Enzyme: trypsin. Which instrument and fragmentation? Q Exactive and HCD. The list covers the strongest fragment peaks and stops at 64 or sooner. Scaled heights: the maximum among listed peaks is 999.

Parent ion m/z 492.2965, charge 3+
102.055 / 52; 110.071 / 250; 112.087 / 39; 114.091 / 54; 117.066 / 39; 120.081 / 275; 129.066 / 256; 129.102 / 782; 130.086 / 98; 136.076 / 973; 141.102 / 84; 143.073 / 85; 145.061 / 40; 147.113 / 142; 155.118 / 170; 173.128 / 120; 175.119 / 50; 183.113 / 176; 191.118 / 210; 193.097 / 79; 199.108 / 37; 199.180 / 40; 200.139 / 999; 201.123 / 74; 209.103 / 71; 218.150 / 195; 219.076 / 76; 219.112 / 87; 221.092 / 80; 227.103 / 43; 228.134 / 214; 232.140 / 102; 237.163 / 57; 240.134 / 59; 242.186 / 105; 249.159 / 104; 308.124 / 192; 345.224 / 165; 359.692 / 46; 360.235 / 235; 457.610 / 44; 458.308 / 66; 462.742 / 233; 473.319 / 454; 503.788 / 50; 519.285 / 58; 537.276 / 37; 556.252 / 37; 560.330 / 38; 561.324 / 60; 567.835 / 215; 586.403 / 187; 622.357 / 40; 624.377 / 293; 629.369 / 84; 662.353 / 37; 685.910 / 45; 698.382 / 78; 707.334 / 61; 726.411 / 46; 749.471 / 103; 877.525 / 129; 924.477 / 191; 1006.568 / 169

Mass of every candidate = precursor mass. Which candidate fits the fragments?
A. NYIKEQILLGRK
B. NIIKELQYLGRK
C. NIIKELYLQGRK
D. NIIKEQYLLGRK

Selected: D, NIIKEQYLLGRK. b and y ions with a match: 6 for A, 10 for B, 8 for C and 13 for D.

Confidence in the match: 99%
Peak labels: 147.113 -> y(1), 360.235 -> y(3), 473.319 -> y(4), 237.163 -> y(4)²⁺, 586.403 -> y(5), 749.471 -> y(6), 877.525 -> y(7), 1006.568 -> y(8), 503.788 -> y(8)²⁺, 567.835 -> y(9)²⁺, 624.377 -> y(10)²⁺, 228.134 -> b(2), 726.411 -> b(6), 129.102 -> y(1)-H2O, 130.086 -> y(1)-NH3, 200.139 -> a(2), 242.186 -> internal IK, 102.055 -> immonium E, 112.087 -> immonium R-NH3, 136.076 -> immonium Y